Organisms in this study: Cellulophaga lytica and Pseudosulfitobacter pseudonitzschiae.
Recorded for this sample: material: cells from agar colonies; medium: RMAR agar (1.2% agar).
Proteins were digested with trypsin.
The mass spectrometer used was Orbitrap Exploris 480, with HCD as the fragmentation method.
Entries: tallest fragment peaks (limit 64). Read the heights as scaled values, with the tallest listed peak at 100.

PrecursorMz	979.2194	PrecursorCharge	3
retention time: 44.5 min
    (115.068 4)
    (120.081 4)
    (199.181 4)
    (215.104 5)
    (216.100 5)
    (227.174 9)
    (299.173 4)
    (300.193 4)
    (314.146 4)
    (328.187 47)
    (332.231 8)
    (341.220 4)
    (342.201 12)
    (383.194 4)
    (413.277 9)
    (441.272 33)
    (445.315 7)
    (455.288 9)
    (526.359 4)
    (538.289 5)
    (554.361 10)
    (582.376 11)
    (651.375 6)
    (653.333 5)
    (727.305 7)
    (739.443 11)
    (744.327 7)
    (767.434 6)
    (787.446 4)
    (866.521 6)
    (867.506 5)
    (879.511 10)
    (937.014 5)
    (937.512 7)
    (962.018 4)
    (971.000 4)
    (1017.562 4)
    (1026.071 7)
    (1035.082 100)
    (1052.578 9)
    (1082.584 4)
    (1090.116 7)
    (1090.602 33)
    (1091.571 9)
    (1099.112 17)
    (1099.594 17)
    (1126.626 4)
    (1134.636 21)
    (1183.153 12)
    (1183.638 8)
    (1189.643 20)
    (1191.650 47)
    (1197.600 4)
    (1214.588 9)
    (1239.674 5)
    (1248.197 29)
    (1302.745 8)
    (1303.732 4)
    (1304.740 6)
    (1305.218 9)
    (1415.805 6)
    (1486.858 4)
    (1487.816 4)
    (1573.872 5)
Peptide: VDILLNAQPVDALSALIHADNAVHIGKK (near certain)
Modifications: none
Elemental formula: C131H219N37O39
Precursor error: +2.5 ppm
Backbone bonds with an ion: 20 of 27
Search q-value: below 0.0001
Organism: Cellulophaga lytica
Identified fragments: 332.231 [y_3] | 445.315 [y_4] | 582.376 [y_5] | 341.220 [y_6²⁺] | 866.521 [y_8] | 1052.578 [y_10] | 1189.643 [y_11] | 1302.745 [y_12] | 1415.805 [y_13] | 1486.858 [y_14] | 1573.872 [y_15] | 787.446 [y_15²⁺] | 879.511 [y_17²⁺] | 937.014 [y_18²⁺] | 1035.082 [y_20²⁺] | 1099.112 [y_21²⁺] | 1134.636 [y_22²⁺] | 1191.650 [y_23²⁺] | 1248.197 [y_24²⁺] | 1304.740 [y_25²⁺] | 215.104 [b_2] | 328.187 [b_3] | 441.272 [b_4] | 554.361 [b_5] | 739.443 [b_7] | 867.506 [b_8] | 1026.071 [y_20-H2O²⁺] | 1090.116 [y_21-H2O²⁺] | 1090.602 [y_21-NH3²⁺] | 1183.153 [y_23-NH3²⁺] | 1239.674 [y_24-NH3²⁺] | 651.375 [b_6-NH3] | 300.193 [a_3] | 413.277 [a_4] | 526.359 [a_5] | 199.181 [IL-CO internal] | 227.174 [IL internal] | 299.173 [LNA internal] | 314.146 [NAQ internal] | 342.201 [DIL internal] | 383.194 [PVDA internal] | 455.288 [DILL internal] | 937.512 [y_18²⁺ isotope]